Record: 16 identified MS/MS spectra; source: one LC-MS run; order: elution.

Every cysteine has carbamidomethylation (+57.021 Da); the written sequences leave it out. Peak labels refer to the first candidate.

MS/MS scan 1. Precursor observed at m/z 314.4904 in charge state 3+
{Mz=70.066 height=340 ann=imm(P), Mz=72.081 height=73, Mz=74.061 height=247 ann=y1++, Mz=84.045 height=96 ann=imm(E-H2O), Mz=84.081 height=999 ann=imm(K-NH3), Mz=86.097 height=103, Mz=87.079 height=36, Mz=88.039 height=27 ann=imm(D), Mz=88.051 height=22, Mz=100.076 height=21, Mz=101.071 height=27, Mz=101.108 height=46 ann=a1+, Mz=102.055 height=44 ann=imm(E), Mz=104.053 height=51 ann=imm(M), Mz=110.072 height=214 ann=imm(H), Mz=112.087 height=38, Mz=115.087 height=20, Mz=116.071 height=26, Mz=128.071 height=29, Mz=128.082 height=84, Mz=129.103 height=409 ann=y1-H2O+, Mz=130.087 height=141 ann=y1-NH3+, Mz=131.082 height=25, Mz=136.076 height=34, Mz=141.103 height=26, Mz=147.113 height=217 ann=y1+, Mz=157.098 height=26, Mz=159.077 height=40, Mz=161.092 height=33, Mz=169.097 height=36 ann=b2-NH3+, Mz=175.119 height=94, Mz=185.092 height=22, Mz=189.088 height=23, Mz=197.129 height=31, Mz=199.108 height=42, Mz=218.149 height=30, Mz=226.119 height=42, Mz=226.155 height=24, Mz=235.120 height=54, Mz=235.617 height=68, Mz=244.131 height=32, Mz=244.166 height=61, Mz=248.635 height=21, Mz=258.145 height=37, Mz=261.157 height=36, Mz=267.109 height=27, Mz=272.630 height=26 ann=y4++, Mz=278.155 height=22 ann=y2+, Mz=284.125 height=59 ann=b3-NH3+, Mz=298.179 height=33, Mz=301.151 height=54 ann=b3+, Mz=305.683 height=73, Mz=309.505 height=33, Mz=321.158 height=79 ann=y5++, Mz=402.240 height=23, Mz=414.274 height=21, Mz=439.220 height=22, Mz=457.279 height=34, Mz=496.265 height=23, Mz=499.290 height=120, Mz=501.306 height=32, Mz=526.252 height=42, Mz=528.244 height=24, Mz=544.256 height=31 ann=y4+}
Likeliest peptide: KGDPHEMK, 98%

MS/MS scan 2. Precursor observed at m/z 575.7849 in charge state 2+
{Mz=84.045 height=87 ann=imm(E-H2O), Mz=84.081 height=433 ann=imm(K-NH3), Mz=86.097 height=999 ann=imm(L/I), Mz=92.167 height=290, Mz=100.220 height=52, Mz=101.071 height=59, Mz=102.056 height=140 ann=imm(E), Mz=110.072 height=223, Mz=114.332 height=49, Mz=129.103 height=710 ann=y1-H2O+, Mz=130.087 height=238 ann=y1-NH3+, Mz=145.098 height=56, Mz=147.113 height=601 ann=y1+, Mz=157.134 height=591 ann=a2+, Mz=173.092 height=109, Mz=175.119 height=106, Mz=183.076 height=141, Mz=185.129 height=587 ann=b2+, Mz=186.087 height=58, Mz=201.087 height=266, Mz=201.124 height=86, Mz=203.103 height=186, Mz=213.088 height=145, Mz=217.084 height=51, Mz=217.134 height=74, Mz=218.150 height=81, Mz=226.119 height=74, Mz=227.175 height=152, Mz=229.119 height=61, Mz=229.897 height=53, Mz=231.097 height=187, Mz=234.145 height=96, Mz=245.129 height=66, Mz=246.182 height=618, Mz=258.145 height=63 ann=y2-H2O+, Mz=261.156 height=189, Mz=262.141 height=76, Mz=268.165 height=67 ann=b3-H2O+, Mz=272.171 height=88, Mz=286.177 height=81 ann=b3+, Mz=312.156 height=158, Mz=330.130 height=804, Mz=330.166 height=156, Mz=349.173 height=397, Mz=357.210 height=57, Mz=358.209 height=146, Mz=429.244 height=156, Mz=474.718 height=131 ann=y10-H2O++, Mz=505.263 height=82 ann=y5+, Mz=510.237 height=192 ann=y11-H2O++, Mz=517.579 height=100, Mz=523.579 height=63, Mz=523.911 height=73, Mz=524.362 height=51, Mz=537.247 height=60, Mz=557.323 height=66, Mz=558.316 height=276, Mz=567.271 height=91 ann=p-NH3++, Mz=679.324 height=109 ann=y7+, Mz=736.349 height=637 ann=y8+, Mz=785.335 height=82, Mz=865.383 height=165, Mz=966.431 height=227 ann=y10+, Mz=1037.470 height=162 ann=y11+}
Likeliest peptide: LATEGSSGATEK, 99%

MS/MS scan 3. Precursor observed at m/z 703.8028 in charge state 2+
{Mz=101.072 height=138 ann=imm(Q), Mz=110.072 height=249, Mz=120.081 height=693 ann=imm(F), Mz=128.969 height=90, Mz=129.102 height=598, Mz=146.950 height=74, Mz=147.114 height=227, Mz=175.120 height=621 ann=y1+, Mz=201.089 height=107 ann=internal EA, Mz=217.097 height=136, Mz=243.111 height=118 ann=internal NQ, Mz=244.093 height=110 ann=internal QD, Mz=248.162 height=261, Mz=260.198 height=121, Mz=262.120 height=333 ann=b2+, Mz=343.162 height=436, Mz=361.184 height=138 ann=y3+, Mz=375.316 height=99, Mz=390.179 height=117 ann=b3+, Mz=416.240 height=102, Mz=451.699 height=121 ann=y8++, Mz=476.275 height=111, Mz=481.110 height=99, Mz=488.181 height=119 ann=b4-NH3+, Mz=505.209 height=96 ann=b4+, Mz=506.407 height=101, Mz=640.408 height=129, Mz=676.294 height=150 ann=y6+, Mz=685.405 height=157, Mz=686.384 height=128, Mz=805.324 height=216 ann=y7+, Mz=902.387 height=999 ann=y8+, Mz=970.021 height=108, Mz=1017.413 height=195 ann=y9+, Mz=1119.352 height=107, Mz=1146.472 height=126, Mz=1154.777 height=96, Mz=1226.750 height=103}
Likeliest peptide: FNQDPEAEDEGR, 99%

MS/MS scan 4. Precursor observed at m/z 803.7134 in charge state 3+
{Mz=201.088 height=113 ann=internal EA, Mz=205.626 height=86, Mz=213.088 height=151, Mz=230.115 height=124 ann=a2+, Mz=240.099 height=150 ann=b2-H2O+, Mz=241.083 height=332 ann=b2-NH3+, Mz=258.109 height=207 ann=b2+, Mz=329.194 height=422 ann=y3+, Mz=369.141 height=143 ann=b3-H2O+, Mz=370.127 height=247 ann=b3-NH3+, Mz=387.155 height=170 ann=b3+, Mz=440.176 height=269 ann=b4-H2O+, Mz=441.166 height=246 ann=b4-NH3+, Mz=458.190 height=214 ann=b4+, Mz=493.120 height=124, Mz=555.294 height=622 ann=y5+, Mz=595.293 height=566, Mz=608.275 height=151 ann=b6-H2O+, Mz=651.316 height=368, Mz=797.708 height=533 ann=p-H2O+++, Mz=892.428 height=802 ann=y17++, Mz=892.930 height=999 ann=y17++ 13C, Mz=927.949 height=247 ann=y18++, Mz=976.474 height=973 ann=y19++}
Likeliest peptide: QEEAPAPTQEDAGTTEAKPEPGR, 90%

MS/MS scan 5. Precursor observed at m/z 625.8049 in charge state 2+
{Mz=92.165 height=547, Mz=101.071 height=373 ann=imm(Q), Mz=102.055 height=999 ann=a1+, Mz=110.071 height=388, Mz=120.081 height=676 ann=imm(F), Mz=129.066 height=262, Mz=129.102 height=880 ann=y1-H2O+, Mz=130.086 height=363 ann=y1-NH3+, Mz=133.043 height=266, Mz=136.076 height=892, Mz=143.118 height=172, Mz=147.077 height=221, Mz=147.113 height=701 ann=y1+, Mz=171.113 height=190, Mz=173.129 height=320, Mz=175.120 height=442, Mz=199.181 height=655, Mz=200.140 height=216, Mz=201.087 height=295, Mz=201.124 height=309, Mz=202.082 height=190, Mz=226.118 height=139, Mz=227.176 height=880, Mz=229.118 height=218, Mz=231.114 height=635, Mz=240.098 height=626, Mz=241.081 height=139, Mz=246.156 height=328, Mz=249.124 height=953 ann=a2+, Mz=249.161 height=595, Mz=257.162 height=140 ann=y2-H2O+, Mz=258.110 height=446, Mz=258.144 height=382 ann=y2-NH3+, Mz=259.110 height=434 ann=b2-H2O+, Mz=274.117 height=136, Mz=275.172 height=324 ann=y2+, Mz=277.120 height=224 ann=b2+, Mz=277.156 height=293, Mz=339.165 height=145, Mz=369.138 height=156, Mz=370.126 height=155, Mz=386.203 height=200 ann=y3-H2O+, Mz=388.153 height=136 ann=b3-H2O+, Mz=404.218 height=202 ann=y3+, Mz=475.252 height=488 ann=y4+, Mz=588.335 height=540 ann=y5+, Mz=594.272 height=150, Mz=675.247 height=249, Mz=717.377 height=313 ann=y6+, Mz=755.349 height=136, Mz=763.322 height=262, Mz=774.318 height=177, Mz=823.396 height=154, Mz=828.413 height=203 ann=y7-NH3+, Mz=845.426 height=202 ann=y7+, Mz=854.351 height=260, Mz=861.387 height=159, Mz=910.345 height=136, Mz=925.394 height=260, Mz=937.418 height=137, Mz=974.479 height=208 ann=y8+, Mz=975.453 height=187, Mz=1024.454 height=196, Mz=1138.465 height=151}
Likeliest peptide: EFEQELAEQK, 99%

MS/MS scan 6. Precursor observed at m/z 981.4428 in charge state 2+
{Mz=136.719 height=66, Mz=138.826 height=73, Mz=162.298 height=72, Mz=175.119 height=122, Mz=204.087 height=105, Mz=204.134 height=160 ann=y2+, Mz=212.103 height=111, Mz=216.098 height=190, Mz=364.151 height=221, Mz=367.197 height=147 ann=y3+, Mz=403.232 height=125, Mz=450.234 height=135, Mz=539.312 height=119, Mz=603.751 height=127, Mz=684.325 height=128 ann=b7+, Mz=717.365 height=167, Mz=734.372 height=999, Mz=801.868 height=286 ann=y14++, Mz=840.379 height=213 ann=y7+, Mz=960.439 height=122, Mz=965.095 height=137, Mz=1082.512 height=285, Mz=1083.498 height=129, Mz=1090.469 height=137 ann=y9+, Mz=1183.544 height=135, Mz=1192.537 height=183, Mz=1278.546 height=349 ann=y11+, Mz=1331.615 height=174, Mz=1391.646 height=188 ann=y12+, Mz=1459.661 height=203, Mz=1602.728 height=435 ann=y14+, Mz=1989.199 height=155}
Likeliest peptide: GSSQPNLSTSYSEQEYGK, 90%

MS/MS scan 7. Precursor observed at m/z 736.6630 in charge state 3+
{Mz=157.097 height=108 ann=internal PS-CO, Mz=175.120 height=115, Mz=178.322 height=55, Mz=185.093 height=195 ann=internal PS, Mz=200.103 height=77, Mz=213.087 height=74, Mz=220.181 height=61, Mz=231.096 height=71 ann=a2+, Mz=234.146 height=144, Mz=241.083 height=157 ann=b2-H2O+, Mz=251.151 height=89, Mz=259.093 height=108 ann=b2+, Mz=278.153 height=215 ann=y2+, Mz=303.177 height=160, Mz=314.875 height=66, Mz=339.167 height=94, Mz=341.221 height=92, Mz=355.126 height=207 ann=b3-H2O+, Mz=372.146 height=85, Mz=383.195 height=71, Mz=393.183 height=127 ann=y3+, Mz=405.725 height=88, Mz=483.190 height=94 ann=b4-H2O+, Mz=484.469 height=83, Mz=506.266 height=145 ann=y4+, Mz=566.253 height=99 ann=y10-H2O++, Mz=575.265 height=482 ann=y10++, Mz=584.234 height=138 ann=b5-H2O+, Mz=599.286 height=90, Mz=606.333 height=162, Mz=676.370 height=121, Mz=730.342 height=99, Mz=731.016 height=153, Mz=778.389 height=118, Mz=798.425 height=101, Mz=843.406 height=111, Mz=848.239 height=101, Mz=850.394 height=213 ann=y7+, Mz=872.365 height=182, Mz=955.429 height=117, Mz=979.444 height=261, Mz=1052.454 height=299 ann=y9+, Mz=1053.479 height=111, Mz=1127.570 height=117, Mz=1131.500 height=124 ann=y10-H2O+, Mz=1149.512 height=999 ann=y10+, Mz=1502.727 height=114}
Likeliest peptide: EENQTGPTTTPSDTQDLDMK, 90%

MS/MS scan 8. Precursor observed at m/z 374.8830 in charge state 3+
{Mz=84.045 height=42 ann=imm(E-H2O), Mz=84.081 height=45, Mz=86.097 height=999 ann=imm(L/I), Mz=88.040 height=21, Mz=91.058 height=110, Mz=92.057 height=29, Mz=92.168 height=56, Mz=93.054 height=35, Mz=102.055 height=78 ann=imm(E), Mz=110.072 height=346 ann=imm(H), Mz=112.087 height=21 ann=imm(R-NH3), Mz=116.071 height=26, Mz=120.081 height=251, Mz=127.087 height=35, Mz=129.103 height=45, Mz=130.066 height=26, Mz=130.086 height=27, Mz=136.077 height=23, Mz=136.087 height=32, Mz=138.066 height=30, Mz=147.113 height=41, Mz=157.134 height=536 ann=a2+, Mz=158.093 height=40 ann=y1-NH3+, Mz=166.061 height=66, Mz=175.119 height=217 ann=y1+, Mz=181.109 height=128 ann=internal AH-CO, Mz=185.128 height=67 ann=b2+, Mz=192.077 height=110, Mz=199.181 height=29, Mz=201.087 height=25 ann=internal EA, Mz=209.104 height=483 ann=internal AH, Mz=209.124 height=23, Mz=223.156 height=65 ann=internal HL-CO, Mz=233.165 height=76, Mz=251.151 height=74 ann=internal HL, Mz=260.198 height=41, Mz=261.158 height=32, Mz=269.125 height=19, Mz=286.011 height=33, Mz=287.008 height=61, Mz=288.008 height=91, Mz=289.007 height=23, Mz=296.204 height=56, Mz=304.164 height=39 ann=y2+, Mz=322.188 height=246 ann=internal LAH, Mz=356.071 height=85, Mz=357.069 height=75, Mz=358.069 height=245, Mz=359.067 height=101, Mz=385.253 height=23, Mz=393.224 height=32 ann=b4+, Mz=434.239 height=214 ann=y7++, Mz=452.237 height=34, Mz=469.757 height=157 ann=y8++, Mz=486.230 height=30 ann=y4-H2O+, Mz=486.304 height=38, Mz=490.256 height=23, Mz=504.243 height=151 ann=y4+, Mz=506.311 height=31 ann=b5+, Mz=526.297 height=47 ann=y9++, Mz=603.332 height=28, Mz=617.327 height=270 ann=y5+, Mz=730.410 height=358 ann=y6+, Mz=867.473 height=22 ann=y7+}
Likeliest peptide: ALAHLLEAER, 99%

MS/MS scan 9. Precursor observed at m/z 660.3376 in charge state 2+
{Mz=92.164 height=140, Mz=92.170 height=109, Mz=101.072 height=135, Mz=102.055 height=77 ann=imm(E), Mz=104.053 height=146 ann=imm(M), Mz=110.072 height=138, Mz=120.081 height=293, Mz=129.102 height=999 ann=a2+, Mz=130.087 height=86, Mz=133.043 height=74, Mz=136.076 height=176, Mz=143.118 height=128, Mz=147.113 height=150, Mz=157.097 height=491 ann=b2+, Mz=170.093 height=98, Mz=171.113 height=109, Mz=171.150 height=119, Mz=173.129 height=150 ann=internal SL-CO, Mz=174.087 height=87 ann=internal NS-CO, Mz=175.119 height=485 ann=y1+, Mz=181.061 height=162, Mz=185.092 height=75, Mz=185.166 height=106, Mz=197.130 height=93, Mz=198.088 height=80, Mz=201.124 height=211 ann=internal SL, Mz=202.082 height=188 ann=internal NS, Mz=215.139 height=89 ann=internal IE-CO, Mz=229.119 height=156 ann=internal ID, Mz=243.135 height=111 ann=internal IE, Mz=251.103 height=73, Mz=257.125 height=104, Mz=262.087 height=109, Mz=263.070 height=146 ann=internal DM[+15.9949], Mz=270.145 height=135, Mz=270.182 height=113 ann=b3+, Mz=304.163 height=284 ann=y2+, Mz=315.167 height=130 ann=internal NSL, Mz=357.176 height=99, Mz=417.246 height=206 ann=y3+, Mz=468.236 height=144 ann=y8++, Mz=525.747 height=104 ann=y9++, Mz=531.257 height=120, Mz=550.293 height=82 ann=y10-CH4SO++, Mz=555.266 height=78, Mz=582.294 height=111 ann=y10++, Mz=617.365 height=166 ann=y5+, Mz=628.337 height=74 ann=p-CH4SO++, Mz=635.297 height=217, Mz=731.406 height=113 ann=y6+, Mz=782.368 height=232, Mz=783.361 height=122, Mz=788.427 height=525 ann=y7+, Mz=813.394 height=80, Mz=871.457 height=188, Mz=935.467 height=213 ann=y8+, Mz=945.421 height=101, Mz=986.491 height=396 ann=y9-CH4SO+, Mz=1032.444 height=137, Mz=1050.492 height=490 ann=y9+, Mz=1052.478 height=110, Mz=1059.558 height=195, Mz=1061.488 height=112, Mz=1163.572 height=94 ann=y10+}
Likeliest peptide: GVIDM[+15.9949]GNSLIER, 99%

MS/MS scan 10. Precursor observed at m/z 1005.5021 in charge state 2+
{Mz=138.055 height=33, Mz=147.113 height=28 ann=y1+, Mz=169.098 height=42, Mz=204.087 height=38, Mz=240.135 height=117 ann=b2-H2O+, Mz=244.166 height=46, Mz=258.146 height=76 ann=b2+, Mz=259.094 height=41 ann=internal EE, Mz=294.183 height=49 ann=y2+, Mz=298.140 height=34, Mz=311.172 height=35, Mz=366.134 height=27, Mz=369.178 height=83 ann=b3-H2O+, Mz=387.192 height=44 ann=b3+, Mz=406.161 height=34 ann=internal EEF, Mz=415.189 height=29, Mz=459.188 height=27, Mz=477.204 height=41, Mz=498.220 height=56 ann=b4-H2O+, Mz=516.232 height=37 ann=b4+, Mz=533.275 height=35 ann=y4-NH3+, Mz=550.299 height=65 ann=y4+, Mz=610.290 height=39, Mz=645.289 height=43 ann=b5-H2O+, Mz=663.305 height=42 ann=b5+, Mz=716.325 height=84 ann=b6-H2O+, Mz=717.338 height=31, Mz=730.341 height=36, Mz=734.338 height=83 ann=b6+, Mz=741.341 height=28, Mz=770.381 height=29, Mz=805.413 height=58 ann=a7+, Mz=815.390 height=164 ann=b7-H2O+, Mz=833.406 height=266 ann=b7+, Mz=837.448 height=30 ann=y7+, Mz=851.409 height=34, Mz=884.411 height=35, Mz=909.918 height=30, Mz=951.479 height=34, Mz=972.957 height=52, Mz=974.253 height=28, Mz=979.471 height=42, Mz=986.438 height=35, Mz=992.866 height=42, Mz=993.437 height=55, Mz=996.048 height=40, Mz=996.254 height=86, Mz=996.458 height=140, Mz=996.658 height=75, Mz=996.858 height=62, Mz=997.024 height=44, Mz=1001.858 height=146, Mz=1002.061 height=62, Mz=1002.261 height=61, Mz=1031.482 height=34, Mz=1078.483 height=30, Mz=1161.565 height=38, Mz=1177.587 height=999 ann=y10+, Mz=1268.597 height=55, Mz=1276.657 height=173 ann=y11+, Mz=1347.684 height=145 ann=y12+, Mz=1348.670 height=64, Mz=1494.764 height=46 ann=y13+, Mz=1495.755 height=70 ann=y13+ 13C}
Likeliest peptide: EKEEFAVPENSTVQQFK, 99%

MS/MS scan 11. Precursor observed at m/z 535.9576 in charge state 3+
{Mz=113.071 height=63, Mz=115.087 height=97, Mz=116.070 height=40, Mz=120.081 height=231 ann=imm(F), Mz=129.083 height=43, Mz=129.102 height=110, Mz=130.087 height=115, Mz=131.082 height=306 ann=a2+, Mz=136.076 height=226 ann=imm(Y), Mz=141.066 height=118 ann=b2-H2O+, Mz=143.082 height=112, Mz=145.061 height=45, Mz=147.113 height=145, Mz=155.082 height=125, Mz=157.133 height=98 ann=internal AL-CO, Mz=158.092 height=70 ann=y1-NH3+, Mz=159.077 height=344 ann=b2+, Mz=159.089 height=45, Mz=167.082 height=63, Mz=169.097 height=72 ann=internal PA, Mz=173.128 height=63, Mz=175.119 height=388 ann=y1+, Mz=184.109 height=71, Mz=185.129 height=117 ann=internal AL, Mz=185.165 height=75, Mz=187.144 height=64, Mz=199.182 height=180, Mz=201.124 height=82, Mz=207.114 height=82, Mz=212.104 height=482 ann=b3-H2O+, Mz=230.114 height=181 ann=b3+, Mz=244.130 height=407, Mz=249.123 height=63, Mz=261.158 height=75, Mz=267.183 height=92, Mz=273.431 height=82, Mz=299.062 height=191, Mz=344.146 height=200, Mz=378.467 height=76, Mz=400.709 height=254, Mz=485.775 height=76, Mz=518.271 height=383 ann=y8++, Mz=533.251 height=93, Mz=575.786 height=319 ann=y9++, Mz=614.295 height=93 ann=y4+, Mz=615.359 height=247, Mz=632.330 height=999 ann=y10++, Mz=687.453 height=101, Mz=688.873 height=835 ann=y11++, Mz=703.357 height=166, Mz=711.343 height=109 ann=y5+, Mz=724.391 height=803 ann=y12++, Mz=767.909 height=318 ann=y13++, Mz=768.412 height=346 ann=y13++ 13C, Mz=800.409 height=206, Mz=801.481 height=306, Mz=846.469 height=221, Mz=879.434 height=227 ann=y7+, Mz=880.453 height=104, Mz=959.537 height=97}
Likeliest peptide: ASALIDRPAPYFER, 99%

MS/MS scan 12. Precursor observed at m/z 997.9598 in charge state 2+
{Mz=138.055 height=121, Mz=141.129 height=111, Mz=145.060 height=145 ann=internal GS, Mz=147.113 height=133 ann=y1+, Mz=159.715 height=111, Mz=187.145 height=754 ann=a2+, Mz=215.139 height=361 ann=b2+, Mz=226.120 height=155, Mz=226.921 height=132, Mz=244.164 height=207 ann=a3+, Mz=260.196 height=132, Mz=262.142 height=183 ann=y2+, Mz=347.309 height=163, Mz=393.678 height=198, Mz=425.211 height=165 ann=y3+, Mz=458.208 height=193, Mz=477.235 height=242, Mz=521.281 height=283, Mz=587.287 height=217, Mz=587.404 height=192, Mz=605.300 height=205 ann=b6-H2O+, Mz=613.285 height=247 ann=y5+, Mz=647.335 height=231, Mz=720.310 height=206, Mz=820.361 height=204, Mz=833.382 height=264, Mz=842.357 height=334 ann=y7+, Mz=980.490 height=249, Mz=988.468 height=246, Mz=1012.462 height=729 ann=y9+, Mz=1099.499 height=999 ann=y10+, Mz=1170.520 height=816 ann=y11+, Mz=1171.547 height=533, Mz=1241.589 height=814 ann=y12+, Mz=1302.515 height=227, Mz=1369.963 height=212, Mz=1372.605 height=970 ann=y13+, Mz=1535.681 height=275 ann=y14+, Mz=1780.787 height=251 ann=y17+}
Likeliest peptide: TIGSTYMAASGLNDSTYDK, 99%

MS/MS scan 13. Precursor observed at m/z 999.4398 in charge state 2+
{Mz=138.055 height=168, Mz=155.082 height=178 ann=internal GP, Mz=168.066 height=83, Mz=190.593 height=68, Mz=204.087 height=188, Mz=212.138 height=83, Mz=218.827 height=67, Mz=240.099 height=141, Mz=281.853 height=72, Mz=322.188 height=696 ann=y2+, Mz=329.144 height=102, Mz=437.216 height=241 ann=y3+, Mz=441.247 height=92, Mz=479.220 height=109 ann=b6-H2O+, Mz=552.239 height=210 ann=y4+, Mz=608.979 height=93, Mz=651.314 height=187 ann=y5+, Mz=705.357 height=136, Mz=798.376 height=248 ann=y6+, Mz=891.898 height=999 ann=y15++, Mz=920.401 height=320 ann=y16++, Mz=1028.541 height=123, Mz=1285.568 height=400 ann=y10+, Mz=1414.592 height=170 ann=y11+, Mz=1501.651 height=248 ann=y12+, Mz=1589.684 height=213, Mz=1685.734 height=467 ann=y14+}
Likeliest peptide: ASGPPSSETQEEFVDDFR, 99%

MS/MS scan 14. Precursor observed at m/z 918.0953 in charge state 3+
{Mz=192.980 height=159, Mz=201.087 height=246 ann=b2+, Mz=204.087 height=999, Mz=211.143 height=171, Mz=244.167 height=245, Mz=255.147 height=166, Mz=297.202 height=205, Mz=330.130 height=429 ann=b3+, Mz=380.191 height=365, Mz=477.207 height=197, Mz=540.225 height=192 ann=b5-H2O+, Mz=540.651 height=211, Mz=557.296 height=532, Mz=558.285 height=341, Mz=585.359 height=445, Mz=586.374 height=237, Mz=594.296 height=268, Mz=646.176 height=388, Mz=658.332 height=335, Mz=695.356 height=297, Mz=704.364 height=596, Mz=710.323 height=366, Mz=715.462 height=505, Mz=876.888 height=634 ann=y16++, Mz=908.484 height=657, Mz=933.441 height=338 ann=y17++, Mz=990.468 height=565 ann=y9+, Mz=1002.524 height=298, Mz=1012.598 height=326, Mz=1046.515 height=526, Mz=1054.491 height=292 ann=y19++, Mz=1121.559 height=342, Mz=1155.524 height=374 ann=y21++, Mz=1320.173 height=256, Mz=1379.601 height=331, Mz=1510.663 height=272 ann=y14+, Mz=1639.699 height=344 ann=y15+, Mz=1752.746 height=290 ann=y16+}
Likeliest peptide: EAELDSELIIESCDASSASEESPKR, 90%

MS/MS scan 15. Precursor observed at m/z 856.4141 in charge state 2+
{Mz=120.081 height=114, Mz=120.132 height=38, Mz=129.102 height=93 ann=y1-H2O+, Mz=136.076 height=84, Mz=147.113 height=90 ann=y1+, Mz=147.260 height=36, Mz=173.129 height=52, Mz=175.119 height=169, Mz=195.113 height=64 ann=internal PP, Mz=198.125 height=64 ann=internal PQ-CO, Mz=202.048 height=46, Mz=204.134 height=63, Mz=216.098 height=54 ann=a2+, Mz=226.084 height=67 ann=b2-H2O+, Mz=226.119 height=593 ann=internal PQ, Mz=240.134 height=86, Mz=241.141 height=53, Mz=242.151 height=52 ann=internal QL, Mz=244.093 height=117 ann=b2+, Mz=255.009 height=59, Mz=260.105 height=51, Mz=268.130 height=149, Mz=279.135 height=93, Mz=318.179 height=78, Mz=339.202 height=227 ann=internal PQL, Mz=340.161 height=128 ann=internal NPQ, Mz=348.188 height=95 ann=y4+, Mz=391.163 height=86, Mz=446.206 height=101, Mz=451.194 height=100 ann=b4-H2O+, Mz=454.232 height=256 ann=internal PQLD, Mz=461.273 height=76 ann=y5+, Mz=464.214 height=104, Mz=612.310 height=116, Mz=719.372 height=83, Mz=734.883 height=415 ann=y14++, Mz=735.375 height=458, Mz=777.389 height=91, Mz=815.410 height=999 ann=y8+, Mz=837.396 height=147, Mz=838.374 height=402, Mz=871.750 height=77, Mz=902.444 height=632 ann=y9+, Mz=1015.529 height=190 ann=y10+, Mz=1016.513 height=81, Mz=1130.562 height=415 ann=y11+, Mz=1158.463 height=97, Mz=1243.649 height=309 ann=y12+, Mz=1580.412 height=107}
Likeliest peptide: ENPQLDISPPCLGGSK, 90%

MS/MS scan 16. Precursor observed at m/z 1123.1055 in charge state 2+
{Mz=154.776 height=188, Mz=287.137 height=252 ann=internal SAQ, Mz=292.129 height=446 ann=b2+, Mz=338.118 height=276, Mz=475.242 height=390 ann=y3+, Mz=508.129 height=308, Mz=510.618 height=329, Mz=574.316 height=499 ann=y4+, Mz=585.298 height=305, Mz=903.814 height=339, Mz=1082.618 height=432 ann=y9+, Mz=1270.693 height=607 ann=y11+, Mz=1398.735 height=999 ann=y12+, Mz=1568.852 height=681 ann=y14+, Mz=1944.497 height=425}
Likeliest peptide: YQVSAQGIQSTPLNLAVNWR, 90%

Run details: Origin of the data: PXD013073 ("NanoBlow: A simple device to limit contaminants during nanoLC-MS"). The sample material stems from Mus musculus. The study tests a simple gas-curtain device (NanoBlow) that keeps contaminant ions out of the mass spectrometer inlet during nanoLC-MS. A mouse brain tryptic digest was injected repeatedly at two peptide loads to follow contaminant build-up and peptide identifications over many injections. Sample conditions: material: brain tryptic digest; dose: 100 ng peptide injected. enzyme=trypsin. Setup: Q Exactive, HCD.